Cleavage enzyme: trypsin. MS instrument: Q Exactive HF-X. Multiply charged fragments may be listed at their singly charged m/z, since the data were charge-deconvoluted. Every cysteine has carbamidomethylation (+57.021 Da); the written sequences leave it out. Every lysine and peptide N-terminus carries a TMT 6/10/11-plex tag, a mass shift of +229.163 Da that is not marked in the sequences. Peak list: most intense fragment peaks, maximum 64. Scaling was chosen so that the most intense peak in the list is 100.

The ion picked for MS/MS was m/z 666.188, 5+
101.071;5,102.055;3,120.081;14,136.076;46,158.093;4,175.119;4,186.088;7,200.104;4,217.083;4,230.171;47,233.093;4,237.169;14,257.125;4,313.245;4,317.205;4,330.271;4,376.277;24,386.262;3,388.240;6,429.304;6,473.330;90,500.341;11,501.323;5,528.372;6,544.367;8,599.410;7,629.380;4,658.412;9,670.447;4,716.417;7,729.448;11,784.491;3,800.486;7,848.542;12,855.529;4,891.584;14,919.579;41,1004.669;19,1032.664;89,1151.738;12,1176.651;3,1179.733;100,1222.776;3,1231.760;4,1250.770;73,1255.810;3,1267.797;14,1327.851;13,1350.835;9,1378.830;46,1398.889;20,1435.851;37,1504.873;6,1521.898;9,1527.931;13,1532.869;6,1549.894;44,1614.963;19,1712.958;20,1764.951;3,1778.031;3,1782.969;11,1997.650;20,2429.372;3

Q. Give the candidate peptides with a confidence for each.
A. KFNALFAQGNYSEAAKVAANAPK, probability 99%

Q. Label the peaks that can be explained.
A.
mz,ion
376.277,y(1)
473.330,y(2)
237.169,y(2)++
544.367,y(3)
658.412,y(4)
729.448,y(5)
800.486,y(6)
1327.851,y(9)
1398.889,y(10)
1527.931,y(11)
1614.963,y(12)
1778.031,y(13)
848.542,b(3)
919.579,b(4)
1032.664,b(5)
1179.733,b(6)
1250.770,b(7)
1378.830,b(8)
1435.851,b(9)
1549.894,b(10)
1712.958,b(11)
1532.869,b(10)-NH3
1782.969,b(12)-NH3
891.584,a(4)
1004.669,a(5)
1151.738,a(6)
1222.776,a(7)
1350.835,a(8)
1521.898,a(10)
158.093,int. NA-CO
186.088,int. NA
200.104,int. AQ
217.083,int. SE
257.125,int. AQG
429.304,int. AK
500.341,int. AAK
528.372,int. AKV
599.410,int. AAKV
629.380,int. EAAK
101.071,immonium Q
102.055,immonium E
120.081,immonium F
136.076,immonium Y
230.171,whole tag

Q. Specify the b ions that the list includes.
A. b3, b4, b5, b6, b7, b8, b9, b10 and b11.

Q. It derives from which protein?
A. Clathrin heavy chain 1 (CLTC, Q00610), residues 367 to 389.